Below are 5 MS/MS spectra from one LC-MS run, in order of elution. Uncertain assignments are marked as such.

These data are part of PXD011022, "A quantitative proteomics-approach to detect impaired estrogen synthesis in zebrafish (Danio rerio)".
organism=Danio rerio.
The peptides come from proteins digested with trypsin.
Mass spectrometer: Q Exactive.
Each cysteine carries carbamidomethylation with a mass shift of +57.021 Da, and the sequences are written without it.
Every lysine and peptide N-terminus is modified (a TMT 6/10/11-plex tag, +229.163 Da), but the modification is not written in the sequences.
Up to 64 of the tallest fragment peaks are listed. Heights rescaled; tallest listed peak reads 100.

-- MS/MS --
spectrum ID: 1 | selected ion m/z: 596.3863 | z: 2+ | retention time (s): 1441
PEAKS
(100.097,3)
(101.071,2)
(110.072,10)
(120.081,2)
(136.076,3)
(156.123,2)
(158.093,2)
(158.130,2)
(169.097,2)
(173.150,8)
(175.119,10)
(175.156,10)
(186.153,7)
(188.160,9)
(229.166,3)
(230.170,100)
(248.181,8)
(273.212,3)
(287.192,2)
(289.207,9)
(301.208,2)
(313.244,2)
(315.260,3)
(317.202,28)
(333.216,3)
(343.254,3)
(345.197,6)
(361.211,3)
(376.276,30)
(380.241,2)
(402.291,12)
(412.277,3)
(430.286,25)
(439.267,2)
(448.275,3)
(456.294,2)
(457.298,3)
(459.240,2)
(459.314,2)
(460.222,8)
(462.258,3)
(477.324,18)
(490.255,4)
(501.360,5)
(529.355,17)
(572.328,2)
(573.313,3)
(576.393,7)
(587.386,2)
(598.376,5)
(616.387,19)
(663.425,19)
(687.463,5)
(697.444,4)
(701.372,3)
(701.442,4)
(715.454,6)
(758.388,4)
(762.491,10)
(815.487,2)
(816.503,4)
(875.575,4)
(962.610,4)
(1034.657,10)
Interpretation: SLVSVTK
Assignment confidence: 0.85
PTMs: only the fixed ones
Mass error: -5.0 ppm
Protein's organism: Danio rerio
Fragment assignments:
- intact tag, 230.170
- a1+, 289.207
- b1+, 317.202
- y1+, 376.276
- a2+, 402.291
- b2-H2O+, 412.277
- b2+, 430.286
- y2-H2O+, 459.314
- y2+, 477.324
- a3+, 501.360
- b3+, 529.355
- y3+, 576.393
- precursor-H2O++, 587.386
- b4-H2O+, 598.376
- b4+, 616.387
- y4+, 663.425
- a5+, 687.463
- b5-H2O+, 697.444
- b5+, 715.454
- y5+, 762.491
- b6+, 816.503
- y6+, 875.575

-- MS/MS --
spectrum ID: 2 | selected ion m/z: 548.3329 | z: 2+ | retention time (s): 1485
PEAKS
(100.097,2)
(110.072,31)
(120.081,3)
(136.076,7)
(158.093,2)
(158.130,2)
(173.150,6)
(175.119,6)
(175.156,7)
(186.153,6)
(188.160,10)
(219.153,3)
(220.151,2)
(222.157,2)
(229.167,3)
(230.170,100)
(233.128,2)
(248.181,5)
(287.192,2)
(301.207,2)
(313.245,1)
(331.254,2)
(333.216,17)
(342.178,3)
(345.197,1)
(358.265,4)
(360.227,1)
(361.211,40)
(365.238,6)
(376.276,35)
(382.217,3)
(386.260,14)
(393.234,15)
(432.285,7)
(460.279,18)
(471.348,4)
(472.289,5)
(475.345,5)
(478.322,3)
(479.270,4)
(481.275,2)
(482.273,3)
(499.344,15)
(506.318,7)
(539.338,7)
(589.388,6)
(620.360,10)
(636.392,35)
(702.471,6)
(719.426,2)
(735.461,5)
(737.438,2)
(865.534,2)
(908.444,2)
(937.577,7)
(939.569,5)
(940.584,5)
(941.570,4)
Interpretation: none found

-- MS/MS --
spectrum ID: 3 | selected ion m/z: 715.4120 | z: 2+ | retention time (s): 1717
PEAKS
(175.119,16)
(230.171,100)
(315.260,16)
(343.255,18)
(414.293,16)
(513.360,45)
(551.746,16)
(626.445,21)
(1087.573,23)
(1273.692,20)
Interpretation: LAVISEQGVER
Assignment confidence: 0.90
PTMs: only the fixed ones
Mass error: -3.1 ppm
Protein's organism: Danio rerio
Fragment assignments:
- y1+, 175.119
- intact tag, 230.171
- a1+, 315.260
- b1+, 343.255
- b2+, 414.293
- b3+, 513.360
- b4+, 626.445
- y10+, 1087.573

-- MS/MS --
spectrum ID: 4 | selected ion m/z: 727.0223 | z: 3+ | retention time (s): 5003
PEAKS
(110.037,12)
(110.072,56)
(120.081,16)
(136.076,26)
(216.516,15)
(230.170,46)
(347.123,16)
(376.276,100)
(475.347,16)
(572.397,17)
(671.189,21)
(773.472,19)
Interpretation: SAAEDETCPESSNPVK
Assignment confidence: 0.90
PTMs: only the fixed ones
Mass error: -3.0 ppm
Protein's organism: Danio rerio
Fragment assignments:
- intact tag, 230.170
- y1+, 376.276
- y2+, 475.347
- y3+, 572.397
- y5+, 773.472

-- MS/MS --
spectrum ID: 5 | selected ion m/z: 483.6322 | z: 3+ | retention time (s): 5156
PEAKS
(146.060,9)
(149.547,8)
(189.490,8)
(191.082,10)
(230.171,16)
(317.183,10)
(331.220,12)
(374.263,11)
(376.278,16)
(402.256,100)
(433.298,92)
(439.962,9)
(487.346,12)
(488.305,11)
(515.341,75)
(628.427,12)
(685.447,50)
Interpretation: none found